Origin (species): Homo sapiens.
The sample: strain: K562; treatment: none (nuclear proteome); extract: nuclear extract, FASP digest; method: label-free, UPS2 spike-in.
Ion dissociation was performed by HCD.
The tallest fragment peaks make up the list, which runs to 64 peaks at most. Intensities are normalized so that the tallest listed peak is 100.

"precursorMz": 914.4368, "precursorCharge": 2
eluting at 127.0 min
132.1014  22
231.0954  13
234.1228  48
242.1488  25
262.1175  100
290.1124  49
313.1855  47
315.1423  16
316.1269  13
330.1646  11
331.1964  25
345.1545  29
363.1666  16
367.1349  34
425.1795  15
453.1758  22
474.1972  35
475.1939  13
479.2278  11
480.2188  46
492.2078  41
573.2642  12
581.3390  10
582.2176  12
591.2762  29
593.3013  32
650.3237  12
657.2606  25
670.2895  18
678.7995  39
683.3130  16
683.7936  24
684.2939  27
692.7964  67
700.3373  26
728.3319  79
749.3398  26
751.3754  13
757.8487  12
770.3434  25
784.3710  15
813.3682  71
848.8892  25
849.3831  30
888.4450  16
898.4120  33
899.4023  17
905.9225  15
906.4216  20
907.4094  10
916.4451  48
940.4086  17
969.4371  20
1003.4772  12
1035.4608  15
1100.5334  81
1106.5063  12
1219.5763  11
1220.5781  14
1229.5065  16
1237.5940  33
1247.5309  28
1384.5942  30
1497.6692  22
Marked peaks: 132.1014 (y1); 331.1964 (y3); 581.3390 (y5); 1003.4772 (y9); 1100.5334 (y10); 1237.5940 (y11); 262.1175 (b2); 363.1666 (b3); 492.2078 (b4); 591.2762 (b5); 728.3319 (b6); 940.4086 (b8); 1247.5309 (b11); 1384.5942 (b12); 692.7964 (b12^2+); 1497.6692 (b13); 749.3398 (b13^2+); 813.3682 (b14^2+); 848.8892 (b15^2+); 313.1855 (y3-18); 1219.5763 (y11-18); 345.1545 (b3-18); 474.1972 (b4-18); 573.2642 (b5-18); 683.7936 (b12-18^2+); 234.1228 (a2); 700.3373 (a6); 905.9225 (precursor-17^2+); 231.0954 (int. TE); 242.1488 (int. IQ); 330.1646 (int. TEV); 657.2606 (int. PDYGSH); 684.2939 (b12-18^2+ isotope); 849.3831 (b15^2+ isotope); 906.4216 (precursor-17^2+ isotope); 1220.5781 (y11-18 isotope)
Peptide call: NFTEVHPDYGSHIQAL
Chance of being right: 0.99
Elemental formula: C82H118N22O26 | Mass error: +0.2 ppm | Intensity explained: 66% | Cleavages seen: 12 of 15 | Protein: Catalase (CAT, P04040) | Position in protein: 481-496 | Species: Homo sapiens